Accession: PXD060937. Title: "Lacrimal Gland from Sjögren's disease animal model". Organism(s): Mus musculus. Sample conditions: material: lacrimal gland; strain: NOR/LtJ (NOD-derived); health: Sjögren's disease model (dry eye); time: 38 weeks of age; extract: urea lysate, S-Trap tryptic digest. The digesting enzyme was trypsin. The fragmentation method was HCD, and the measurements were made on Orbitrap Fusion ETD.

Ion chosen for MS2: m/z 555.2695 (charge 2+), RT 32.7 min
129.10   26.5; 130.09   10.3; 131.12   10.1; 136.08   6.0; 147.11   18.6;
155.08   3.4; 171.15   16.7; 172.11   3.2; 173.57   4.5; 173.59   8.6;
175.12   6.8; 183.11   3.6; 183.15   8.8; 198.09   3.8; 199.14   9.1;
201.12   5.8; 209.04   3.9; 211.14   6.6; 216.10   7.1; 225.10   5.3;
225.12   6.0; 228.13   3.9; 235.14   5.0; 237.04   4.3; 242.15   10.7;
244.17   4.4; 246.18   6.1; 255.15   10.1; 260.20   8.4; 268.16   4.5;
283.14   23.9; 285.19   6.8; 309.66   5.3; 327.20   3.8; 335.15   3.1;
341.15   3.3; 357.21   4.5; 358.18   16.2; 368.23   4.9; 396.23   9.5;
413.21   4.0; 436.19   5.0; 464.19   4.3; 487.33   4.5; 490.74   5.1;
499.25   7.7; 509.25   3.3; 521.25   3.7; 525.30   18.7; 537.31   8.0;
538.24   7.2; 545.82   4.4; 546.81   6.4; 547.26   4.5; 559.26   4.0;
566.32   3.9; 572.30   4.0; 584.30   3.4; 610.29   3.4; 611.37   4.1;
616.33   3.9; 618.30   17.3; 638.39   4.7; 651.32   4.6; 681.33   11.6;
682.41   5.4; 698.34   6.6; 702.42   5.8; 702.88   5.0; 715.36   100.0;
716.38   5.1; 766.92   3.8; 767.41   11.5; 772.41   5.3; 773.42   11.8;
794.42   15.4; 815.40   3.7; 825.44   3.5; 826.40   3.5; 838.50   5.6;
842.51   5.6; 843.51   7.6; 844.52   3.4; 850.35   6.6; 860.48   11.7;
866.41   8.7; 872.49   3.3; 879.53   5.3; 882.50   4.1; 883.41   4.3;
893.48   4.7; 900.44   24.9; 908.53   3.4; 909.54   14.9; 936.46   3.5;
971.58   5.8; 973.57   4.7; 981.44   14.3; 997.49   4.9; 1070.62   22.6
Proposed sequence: KDSQIC[+45.9877]ELK (prob. 0.90)
Chemical formula: C45H80N12O16S2
Share of listed intensity explained: 13%
Species: Mus musculus
Measured neutral mass: 1108.524 Da
Fragment matches:
- 129.10: y1-H2O
- 130.09: y1-NH3
- 147.11: y1
- 260.20: y2
- 538.24: y4
- 572.30: b5
- 651.32: y5
- 850.35: b7
- 866.41: y7
- 981.44: y8
Another precursor seems to contribute: LPGQPPASMGR (2+, m/z 555.79): y1 175.12, b2 211.14, b3 268.16, b4 396.23, y5 521.25, y6 618.30, y7 715.36, y9 900.44, y10 997.49